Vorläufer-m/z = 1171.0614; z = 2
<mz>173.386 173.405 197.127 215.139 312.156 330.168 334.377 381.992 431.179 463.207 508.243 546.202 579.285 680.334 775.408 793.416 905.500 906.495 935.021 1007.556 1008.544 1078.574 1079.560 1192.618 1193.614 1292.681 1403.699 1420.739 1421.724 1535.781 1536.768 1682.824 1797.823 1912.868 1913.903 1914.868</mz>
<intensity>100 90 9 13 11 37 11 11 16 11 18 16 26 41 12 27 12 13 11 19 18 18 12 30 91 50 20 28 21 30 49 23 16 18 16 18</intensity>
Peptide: ITDVDDFDQVDATLLTAMQ[Deamidated]TK
Estimated confidence: 95%
Monoisotopic mass: 2340.1043 Da
Mass error: +1.7 ppm
Matched intensity: 56%
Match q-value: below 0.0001
Measured neutral mass: 2340.108 Da
Residues the ladder does not order: I1-T2, M18-K21
What each peak is:
197.127 b2-H2O
215.139 b2
312.156 b3-H2O
330.168 b3
431.179 int TDVD
508.243 y4
579.285 y5
680.334 y6
775.408 y7-H2O
793.416 y7
906.495 y8
1007.556 y9
1078.574 y10
1193.614 y11
1292.681 y12
1403.699 y13-NH3
1420.739 y13
1535.781 y14
1682.824 y15
1797.823 y16
1912.868 y17

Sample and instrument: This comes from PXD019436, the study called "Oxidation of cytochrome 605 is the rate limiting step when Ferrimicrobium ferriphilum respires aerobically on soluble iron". Source species: Ferrimicrobium acidiphilum DSM 19497. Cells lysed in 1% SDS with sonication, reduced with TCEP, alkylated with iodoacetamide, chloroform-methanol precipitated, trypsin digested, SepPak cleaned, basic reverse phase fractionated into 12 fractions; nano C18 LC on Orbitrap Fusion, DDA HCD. Conditions of this sample: run type: fraction series; strain: DSM 19497; material: cells; fraction: basic reverse phase fraction 08. Protease for the digest: trypsin. Acquired on Orbitrap Fusion with HCD.